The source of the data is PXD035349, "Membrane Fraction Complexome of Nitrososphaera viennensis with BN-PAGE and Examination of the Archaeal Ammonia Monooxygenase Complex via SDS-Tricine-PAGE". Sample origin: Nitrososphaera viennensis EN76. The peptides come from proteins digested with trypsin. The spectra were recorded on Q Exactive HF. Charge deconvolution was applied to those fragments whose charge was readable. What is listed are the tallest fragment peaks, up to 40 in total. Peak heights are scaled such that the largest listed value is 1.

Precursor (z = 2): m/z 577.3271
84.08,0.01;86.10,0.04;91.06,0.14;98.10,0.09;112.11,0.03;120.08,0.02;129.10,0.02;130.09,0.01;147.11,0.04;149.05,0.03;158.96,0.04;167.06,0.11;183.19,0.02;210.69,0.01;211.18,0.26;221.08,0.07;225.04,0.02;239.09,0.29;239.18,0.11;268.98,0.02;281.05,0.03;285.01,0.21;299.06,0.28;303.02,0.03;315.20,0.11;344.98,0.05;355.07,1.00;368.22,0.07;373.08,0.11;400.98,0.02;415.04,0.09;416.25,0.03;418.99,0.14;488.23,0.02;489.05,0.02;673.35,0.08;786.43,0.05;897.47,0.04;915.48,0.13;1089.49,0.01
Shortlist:
1) [+26.0157]-LVELGAETPAK (confidence 85%)
Mods: an acetaldehyde adduct on the N-terminus
Backbone bonds with an ion: 6 of 10
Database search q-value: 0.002
Neutral mass: 1152.640 Da
Peak labels: 84.08 is imm. K-NH3, 86.10 is imm. L/I, 112.11 is a1, 129.10 is y1-H2O, 130.09 is y1-NH3, 147.11 is y1, 211.18 is a2, 239.18 is b2, 315.20 is y3, 368.22 is b3, 416.25 is y4, 673.35 is y7, 786.43 is y8, 897.47 is y9-H2O, 915.48 is y9